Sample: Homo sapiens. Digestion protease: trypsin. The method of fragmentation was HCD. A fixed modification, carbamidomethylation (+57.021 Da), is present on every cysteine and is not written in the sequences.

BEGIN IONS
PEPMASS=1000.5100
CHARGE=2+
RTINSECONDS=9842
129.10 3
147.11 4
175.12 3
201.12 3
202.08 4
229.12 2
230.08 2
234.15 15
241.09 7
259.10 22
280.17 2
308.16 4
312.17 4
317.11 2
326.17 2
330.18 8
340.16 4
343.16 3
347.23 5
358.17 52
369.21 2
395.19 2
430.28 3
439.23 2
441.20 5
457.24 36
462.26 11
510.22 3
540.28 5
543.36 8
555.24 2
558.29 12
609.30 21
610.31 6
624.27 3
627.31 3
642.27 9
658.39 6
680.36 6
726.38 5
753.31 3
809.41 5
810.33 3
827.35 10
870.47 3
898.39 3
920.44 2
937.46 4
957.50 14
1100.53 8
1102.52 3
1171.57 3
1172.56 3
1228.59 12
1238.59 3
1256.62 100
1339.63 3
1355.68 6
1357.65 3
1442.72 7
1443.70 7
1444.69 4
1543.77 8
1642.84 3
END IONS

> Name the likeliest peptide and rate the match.
[+43.0058]-GTGVVTSVPSDSPDDIAALR (confidence 0.90)

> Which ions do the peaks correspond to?
175.12 -> y1 | 201.12 -> internal-VT | 202.08 -> b2 | 229.12 -> internal-DI | 241.09 -> b3-18 | 259.10 -> b3 | 330.18 -> a4 | 340.16 -> b4-18 | 358.17 -> b4 | 430.28 -> y4 | 439.23 -> b5-18 | 441.20 -> internal-PDDI | 457.24 -> b5 | 540.28 -> b6-18 | 543.36 -> y5 | 558.29 -> b6 | 627.31 -> b7-18 | 658.39 -> y6 | 726.38 -> b8-18 | 870.47 -> y8 | 957.50 -> y9 | 1238.59 -> y12-18 | 1256.62 -> y12 | 1355.68 -> y13 | 1442.72 -> y14 | 1543.77 -> y15 | 1642.84 -> y16

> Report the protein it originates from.
Leucine--tRNA ligase, cytoplasmic (LARS1, Q9P2J5), residues 385 to 404.